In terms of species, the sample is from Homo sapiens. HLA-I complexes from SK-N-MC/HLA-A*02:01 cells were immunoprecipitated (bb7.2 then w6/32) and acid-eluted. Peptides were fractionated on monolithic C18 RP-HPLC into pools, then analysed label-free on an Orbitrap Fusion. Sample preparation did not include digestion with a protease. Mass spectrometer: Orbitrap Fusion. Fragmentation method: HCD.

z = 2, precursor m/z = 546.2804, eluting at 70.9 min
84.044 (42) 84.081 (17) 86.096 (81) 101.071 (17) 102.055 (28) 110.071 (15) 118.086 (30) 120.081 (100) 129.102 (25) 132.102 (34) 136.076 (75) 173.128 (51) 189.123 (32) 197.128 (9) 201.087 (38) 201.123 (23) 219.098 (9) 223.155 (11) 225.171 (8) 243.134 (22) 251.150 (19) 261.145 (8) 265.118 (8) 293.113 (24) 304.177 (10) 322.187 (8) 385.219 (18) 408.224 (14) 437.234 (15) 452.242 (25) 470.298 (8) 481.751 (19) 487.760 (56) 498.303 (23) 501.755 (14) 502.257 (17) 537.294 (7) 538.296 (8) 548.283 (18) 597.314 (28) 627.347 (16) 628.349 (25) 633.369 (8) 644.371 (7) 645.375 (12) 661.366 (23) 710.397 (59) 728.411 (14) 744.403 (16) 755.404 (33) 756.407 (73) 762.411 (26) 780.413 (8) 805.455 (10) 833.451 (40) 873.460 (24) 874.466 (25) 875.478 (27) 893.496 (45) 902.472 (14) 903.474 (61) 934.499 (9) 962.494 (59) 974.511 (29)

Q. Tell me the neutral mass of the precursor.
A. Subtract 1.00728 from the m/z and multiply the result by 2: 1090.546 Da.

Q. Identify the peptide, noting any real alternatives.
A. HLAFQIYEA
Confidence: almost certain, 99%

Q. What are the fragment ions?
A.
| m/z | ion |
|---|---|
| 84.044 | imm(E-H2O) |
| 86.096 | imm(L/I) |
| 101.071 | imm(Q) |
| 102.055 | imm(E) |
| 110.071 | imm(H) |
| 120.081 | imm(F) |
| 136.076 | imm(Y) |
| 201.087 | y_2-H2O |
| 219.098 | y_2 |
| 223.155 | a_2 |
| 251.150 | b_2 |
| 304.177 | b_3-H2O |
| 322.187 | b_3 |
| 437.234 | b_7^2+ |
| 501.755 | b_8^2+ |
| 502.257 | b_8^2+ 13C |
| 597.314 | b_5 |
| 710.397 | b_6 |
| 873.460 | b_7 |
| 874.466 | b_7 13C |
Likely also present: RLLDEQFAV, charge 2, m/z 545.80; its peaks: y_1 118.086, y_2 189.123, b_4 498.303, b_5 627.347, b_6 755.404, b_7 902.472